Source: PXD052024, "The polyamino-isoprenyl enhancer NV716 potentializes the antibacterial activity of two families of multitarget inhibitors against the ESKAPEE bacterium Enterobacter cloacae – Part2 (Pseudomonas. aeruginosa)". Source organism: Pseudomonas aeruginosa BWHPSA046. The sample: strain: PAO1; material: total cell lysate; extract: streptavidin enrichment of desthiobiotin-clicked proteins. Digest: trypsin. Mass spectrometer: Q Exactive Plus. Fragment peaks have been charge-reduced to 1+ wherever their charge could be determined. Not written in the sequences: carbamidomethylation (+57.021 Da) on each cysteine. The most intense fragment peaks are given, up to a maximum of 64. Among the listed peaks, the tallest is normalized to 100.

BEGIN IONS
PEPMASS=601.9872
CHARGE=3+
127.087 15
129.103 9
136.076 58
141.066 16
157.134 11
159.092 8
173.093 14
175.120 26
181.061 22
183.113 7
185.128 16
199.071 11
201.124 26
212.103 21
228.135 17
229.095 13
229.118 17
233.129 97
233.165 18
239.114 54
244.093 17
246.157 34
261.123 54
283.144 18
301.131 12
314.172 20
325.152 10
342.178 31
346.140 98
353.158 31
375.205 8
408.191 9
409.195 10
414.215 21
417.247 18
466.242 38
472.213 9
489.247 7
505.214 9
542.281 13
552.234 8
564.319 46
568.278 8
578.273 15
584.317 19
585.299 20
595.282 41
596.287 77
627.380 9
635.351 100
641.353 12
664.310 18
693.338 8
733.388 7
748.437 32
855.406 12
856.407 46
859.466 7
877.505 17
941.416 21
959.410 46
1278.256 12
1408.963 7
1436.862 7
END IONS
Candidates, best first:
1. LAEVEVTADQLAFLER - near certain
Molecular formula: C80H130N20O27; Monoisotopic mass: 1802.9414 Da; Bond coverage: 9 of 15; Protein: Nicotinate phosphoribosyltransferase 1 (pncB1, Q9HUP4); Neutral mass: 1802.940 Da; Order not shown by the fragments: L1-A2, V4-E5, T7-Q10, L14-E15
Annotation: 175.12 is y1; 417.25 is y3; 564.32 is y4; 635.35 is y5; 748.44 is y6; 185.13 is b2; 314.17 is b3; 542.28 is b5; 641.35 is b6; 859.47 is y7-NH3; 157.13 is a2